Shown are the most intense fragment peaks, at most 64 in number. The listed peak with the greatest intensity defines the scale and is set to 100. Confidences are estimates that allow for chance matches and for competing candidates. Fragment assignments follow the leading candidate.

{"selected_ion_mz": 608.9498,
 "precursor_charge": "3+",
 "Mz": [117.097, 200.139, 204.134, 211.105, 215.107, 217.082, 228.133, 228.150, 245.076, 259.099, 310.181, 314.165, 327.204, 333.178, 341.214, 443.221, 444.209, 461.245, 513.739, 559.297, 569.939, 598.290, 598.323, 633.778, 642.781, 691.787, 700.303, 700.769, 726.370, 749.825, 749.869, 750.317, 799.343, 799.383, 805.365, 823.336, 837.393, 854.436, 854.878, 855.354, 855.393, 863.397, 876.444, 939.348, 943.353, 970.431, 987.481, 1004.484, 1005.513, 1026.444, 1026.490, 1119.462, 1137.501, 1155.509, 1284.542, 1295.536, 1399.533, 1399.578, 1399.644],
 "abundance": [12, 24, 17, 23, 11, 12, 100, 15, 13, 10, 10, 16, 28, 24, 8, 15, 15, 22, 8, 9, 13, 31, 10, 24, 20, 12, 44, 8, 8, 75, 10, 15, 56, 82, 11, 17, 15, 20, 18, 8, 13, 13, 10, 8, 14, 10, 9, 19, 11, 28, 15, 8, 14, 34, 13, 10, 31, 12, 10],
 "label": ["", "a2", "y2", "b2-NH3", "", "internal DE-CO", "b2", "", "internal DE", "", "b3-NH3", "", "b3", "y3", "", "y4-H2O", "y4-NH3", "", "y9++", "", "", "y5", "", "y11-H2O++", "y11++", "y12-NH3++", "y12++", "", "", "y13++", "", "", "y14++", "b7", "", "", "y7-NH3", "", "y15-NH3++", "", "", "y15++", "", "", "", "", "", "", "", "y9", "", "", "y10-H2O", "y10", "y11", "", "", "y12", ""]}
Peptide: VQVVDEEGDQQHQEGK [0.99]
Mods: none | Theoretical neutral mass: 1823.8286 Da | Mass error: -0.6 ppm | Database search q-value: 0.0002 | From protein: Transcription factor Sp3 (SP3, Q02447) | Protein positions: 578-593 | Taxon: Homo sapiens

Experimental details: The sample was obtained from Homo sapiens. Conditions of this sample: material: induced pluripotent stem cells; strain: 32R1-P32. The digest was prepared with trypsin. Measured on TripleTOF 5600.